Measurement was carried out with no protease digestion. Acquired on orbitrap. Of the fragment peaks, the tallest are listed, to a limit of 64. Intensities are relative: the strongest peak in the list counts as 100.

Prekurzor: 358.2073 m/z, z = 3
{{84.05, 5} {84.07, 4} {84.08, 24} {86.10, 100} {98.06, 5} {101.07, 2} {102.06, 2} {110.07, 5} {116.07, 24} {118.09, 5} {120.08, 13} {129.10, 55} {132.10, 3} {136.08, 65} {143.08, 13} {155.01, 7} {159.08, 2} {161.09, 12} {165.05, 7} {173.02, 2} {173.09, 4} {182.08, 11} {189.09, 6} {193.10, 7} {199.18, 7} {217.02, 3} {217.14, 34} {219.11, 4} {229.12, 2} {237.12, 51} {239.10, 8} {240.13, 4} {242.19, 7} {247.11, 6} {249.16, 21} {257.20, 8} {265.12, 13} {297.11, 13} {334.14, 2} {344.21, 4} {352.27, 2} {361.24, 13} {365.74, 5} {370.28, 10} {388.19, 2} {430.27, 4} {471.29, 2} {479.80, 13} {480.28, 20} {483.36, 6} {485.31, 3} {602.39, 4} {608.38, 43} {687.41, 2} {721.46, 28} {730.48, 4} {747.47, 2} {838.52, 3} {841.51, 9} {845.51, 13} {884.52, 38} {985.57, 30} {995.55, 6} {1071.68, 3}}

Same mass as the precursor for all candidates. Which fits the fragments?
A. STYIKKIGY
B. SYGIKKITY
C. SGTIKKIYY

Option A.

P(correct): 99%
Peak assignments: {"immonium K-NH3": 84.08, "immonium L/I": 86.10, "immonium Y": 136.08, "a_2": 161.09, "y_1": 182.08, "b_2": 189.09, "TY-CO internal": 237.12, "y_2": 239.10, "IK internal": 242.19, "TY-H2O internal": 247.11, "KK internal": 257.20, "TY internal": 265.12, "b_3-H2O": 334.14, "y_6^2": 361.24, "IKK internal": 370.28, "y_4": 480.28, "IKKI internal": 483.36, "y_5": 608.38, "y_6": 721.46, "y_7": 884.52, "y_8": 985.57}